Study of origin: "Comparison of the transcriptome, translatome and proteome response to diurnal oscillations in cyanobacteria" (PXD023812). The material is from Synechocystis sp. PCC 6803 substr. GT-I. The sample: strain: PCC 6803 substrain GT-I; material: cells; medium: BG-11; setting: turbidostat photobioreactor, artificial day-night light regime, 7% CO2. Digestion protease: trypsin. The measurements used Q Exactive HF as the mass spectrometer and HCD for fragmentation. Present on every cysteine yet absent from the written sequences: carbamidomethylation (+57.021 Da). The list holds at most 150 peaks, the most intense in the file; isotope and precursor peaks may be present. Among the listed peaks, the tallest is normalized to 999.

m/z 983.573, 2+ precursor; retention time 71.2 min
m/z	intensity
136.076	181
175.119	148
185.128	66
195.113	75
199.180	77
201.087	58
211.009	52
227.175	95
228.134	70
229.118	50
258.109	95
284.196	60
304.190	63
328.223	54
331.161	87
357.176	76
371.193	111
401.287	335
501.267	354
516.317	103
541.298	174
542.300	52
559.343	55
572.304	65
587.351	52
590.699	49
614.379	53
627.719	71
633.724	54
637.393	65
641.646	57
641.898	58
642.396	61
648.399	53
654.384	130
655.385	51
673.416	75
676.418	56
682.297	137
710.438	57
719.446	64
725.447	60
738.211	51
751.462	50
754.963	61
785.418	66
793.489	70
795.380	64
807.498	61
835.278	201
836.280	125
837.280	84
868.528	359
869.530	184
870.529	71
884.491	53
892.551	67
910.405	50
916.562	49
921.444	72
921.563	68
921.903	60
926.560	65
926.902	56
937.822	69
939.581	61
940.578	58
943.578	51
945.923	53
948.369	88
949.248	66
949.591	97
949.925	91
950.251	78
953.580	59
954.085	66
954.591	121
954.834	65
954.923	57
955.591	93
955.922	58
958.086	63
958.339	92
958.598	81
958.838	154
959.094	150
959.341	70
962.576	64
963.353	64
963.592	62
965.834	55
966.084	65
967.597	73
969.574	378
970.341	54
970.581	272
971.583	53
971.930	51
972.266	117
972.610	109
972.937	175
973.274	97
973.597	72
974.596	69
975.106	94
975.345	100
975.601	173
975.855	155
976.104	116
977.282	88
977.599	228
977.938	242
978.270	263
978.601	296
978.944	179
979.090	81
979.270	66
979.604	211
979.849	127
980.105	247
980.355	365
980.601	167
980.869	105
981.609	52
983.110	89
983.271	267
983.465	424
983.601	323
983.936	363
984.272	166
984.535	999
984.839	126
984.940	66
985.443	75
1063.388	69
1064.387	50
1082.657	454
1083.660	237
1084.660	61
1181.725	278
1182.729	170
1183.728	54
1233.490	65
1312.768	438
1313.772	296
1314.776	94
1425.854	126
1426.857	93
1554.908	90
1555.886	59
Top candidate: ALVQEIMVITPAIAN(+0.98)LIR (confidence 99%)
Mods: deamidation on N15; Elemental formula: C89H156N22O25S; Calculated mass: 1965.1333 Da; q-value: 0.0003; Source protein: Twitching motility protein (pilT, P74463); Observed mass: 1965.131 Da; Residues whose order the peaks leave open: A1-L2, Q4-E5, P11-I13
Peak assignments: y1 175.119, b2 185.128, b3 284.196, VQE internal 357.176, QEI internal 371.193, y3 401.287, y4 516.317, b5 541.298, b5 M+1 542.300, y5 587.351, b6 654.384, b6 M+1 655.385, b7 785.418, y8 868.528, y8 M+1 869.530, y8 M+2 870.529, b8 884.491, y9 969.574, y9 M+1 970.581, y9 M+2 971.583, y10 1082.657, y10 M+1 1083.660, y10 M+2 1084.660, y11 1181.725, y11 M+1 1182.729, y11 M+2 1183.728, y12 1312.768, y12 M+1 1313.772, y12 M+2 1314.776, y13 1425.854, y13 M+1 1426.857